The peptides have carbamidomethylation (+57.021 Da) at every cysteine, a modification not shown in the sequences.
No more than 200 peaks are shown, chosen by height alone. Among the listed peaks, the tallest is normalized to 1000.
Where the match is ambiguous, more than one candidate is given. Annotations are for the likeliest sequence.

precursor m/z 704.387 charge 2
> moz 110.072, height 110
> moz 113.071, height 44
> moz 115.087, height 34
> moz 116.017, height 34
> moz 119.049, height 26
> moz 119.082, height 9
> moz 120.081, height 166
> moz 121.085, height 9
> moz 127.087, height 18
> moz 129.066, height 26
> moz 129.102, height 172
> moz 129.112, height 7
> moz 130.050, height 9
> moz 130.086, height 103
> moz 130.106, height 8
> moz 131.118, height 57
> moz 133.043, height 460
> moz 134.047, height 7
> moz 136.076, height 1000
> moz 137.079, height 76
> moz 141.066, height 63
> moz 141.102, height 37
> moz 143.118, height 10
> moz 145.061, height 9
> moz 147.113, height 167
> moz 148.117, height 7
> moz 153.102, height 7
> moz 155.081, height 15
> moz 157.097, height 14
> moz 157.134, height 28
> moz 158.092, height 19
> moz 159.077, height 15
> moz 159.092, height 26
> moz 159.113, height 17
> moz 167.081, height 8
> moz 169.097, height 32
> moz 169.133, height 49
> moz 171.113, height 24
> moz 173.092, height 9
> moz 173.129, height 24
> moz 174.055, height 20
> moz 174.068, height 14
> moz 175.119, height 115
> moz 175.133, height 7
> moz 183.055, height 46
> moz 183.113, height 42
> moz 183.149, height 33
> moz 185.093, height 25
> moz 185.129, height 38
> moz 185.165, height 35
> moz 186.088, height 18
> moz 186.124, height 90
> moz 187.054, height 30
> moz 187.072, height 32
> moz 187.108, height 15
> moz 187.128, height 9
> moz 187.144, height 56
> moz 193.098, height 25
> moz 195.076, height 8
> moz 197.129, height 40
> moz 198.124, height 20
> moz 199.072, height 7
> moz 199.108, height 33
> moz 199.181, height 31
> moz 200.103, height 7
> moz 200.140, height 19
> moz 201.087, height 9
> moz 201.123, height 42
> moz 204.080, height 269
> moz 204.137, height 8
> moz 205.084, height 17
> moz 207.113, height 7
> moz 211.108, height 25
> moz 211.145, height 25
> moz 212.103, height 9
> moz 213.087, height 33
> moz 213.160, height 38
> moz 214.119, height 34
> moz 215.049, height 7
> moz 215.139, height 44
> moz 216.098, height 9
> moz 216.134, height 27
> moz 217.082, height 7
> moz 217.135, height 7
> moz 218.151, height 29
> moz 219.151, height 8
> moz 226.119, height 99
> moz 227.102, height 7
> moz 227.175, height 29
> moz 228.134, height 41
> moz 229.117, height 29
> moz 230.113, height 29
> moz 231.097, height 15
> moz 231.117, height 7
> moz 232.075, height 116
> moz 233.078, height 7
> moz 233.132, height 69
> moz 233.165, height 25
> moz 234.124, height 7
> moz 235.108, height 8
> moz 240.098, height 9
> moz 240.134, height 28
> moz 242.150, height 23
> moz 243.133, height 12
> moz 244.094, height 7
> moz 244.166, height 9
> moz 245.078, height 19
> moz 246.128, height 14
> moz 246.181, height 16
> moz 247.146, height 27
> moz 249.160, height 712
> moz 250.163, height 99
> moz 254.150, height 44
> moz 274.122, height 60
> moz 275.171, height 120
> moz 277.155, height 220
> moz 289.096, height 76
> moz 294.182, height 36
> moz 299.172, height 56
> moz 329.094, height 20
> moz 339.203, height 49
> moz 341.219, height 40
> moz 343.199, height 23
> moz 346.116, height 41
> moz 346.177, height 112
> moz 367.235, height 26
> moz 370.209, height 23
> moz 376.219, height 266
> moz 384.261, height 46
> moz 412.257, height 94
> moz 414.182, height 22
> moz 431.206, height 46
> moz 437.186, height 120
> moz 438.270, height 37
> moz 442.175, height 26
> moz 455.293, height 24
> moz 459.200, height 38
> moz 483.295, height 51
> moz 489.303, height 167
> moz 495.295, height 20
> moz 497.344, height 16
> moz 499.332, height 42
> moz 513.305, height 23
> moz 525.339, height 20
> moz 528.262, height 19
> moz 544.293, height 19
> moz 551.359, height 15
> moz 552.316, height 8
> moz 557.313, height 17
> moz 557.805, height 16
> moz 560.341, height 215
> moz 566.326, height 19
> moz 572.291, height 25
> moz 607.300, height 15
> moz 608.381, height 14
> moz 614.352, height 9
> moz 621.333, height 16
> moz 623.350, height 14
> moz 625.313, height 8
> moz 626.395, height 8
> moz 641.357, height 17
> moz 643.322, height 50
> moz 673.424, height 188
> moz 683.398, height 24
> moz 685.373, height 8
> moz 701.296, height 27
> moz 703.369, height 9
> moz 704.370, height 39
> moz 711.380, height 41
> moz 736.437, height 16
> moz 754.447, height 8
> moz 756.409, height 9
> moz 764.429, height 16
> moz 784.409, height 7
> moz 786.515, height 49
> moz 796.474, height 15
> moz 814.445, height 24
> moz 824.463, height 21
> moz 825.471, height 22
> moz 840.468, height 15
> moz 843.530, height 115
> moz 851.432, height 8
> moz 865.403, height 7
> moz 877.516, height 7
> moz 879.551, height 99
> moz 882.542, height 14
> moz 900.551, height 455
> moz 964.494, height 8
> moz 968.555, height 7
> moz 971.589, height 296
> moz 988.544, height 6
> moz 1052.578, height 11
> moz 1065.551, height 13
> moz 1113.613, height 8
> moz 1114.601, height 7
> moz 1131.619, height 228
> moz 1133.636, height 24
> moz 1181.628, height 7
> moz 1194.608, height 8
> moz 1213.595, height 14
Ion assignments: y1 +K = 147.11 | y2 +A = 218.15 | y3 +G = 275.17 | y4 +T = 376.22 | y5 +L = 489.30 | y6 +A = 560.34 | y7 +L = 673.42 | y8 +L = 786.52 | y9 +G = 843.53 | y10 +G = 900.55 | y11 +A = 971.59 | y12 +C = 1131.62 | b2 +YL = 277.16 | b3 +C = 437.19 | y1-H2O = 129.10 | y1-NH3 = 130.09 | y2-H2O = 200.14 | y2-NH3 = 201.12 | y10-H2O = 882.54 | y12-H2O = 1113.61 | y12-NH3 = 1114.60 | y12-H2O²⁺ = 557.31 | y12-NH3²⁺ = 557.81 | a2 = 249.16 | internal AG = 129.07 | internal TG-H2O = 141.07 | internal GL-CO = 143.12 | internal LA-CO = 157.13 | internal TG = 159.08 | internal GL = 171.11 | internal LA = 185.13 | internal AGG = 186.09 | internal LT-CO = 187.14 | internal LT-H2O = 197.13 | internal LL-CO = 199.18 | internal CA-CO = 204.08 | internal TGA-H2O = 212.10 | internal LT = 215.14 | internal LL = 227.18 | internal GGL = 228.13 | internal TGA = 230.11 | internal CA = 232.08 | internal LC-CO = 246.13 | internal LC = 274.12 | internal CAG = 289.10 | internal AGGL = 299.17 | internal GGLL = 341.22 | internal ALTG = 343.20 | internal CAGG = 346.12 | Imm-C(cam) = 133.04 | Imm-Y = 136.08 | Imm-C(cam) M+1 = 134.05 | Imm-Y M+1 = 137.08 | y1 M+1 = 148.12 | internal CA-CO M+1 = 205.08 | internal TGA M+1 = 231.12 | internal CA M+1 = 233.08 | a2 M+1 = 250.16
Peptide call: YLCAGGLLALTGAK [secure]
Mods: only the fixed ones
Calculated mass: 1406.7592 Da
Cleavages seen: 12 of 13
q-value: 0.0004
Measured neutral mass: 1406.759 Da

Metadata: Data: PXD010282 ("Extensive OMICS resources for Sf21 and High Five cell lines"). The study covers Spodoptera frugiperda and Trichoplusia ni. Sample conditions: strain: Sf21; material: cells; extract: tryptic peptides, high pH reversed-phase prefractionated; method: MaxQuant Andromeda peak list, HCD FTMS. Proteolysis was carried out with trypsin. Peaks come from MaxQuant's processed lists, in which most multiply charged fragments are given as 1+.